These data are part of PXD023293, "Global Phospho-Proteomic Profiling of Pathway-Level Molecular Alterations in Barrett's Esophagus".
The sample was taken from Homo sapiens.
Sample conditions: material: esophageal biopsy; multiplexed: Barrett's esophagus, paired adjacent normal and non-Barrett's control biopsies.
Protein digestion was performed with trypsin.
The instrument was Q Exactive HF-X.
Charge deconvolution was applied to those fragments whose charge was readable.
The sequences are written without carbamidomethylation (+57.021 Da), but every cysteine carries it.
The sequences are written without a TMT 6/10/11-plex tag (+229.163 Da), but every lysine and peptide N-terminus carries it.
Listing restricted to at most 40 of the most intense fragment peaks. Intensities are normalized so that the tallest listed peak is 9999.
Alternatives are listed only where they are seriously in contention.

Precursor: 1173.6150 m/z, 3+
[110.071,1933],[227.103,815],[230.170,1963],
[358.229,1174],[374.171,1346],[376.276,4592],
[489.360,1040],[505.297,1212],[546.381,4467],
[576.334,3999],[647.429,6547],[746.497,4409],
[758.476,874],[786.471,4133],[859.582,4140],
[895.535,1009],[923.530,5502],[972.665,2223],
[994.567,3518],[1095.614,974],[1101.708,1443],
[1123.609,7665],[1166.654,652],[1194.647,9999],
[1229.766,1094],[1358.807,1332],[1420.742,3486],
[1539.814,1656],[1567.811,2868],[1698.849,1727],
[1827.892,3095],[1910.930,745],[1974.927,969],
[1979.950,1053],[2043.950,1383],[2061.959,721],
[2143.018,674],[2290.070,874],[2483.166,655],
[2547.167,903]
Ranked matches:
#1 QFAPIHAEAPEFMEM[Oxidation]SVEQEILVTGIK (very likely, 95%)
Modified residues: oxidation on M15; Chemical formula: C153[13C]8H254N34[15N]2O47S2; Precursor mass error: -0.3 ppm; Cleavages seen: 24 of 26; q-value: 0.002; Taxon: Homo sapiens; Observed mass: 3517.823 Da; Order not shown by the fragments: P4-I5, P10-E11
Fragment annotation:
y1	376.276
y2	489.360
y3	546.381
y4	647.429
y5	746.497
y6	859.582
y7	972.665
y8	1101.708
y9	1229.766
y10	1358.807
b1	358.229
b2	505.297
b3	576.334
b5	786.471
b6	923.530
b7	994.567
b8	1123.609
b9	1194.647
b11	1420.742
b12	1567.811
b13	1698.849
b14	1827.892
b15	1974.927
b16	2061.959
b18	2290.070
b20	2547.167
b15-CH4SO	1910.930
b16-H2O	2043.950
b17-H2O	2143.018
b20-CH4SO	2483.166
a5	758.476
a6	895.535
a8	1095.614
a9	1166.654
a12	1539.814
internal-PE	227.103
internal-PEF	374.171
immonium H	110.071
whole tag	230.170